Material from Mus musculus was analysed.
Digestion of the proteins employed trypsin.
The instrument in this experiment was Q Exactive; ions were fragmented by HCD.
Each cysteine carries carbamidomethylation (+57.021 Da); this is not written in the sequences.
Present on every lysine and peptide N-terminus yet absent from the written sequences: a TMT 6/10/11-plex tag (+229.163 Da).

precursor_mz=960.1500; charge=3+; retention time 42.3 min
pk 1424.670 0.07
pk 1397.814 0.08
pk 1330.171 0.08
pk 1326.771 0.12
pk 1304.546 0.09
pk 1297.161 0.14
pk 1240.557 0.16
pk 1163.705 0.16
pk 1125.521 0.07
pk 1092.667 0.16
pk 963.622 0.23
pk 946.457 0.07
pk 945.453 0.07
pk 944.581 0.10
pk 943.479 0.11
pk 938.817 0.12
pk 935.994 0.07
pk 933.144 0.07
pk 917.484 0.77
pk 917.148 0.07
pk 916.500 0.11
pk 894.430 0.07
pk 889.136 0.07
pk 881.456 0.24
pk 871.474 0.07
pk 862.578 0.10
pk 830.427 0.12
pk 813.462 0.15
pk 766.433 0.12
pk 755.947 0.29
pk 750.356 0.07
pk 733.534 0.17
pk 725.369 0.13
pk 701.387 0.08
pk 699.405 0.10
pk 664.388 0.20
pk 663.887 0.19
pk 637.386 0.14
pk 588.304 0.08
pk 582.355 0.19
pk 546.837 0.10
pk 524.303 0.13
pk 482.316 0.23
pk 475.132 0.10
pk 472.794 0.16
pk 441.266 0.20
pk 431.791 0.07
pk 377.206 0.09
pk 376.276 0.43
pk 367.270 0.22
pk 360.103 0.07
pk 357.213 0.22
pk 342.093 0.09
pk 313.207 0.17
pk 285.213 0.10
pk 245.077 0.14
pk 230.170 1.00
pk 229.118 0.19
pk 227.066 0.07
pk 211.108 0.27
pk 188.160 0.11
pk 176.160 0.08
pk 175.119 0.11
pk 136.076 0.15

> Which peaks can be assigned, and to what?
whole tag 230.170; y1 376.276; y9^2 755.947; y4^2 482.316; y4 963.622; y2^2 367.270; y7^2 13C 664.388; b2-CH4SO 441.266; y7^2 663.887; y6^2 582.355; y2 733.534; y5 1092.667; y6 1163.705; y10^2 813.462; imm Y 136.076; b5-CH4SO 830.427; y7 1326.771; precursor-CH4SO^3 938.817; y3 862.578; y8^2 699.405; y5^2 546.837; int(DEDD) 475.132; b1 377.206; int(DED-H2O) 342.093; b9-CH4SO 1304.546; b3-CH4SO 588.304; b4-CH4SO 701.387; y8 1397.814; y3^2 431.791; int(DED) 360.103; b6-CH4SO 13C 946.457; b6-CH4SO 945.453; b5 894.430

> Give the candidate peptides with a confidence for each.
- M[Oxidation]QM[Oxidation]LEDEDDLAYAETEKK: 99%

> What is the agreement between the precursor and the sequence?
Error in ppm: +1.7 (calculated m/z 960.1484).

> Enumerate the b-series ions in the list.
b1 and b5.

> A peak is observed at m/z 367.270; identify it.
m/z 367.270 is identified as y2^2, representing the last 2 residues (KK), charge 2+.